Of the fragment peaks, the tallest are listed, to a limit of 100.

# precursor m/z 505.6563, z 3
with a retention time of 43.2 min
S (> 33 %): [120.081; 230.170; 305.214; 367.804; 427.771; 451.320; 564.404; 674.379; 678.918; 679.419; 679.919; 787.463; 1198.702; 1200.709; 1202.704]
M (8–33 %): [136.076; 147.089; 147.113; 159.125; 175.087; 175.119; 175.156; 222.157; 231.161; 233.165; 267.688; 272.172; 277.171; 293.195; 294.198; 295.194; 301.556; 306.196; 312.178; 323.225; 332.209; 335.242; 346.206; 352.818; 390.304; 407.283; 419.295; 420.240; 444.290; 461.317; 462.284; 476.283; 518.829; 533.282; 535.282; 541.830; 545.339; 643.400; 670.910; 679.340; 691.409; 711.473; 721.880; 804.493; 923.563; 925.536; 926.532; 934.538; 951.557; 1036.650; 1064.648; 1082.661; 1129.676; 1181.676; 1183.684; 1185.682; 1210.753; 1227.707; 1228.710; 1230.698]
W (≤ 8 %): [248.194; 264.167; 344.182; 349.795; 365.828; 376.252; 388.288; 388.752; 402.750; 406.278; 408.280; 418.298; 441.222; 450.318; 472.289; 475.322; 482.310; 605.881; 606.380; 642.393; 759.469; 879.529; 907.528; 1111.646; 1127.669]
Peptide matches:
#1 [TMTpro]-RTELFLK[TMTpro] (prob. 95%)
Modified residues: a TMTpro tag on the N-terminus and a TMTpro tag on K7 | Elemental formula: C58[13C]14H121N13[15N]4O17 | Calculated mass: 1513.9477 Da | Share of listed intensity explained: 32% | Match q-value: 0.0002 | Taxon: Rattus norvegicus | Observed mass: 1513.947 Da | Order taken from the database: T2-E3
Explained peaks: F immonium at 120.08, b1^2 at 231.16, intact tag at 305.21, internal-TEL at 344.18, b3^2 at 346.21, b4^2 at 402.75, y1 at 451.32, b1 at 461.32, b5^2 at 476.28, b2-17 at 545.34, y2 at 564.40, b3-17 at 674.38, b3 at 691.41, y3 at 711.47, b4-17 at 787.46, b4 at 804.49, a5 at 923.56, b5-17 at 934.54, b5 at 951.56, a6 at 1036.65, b6 at 1064.65

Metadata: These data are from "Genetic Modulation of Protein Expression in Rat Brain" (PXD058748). Species: Rattus norvegicus. Sample details: material: whole brain. The proteins underwent trypsin digestion. Precursors were fragmented using HCD; instrument: Orbitrap Fusion.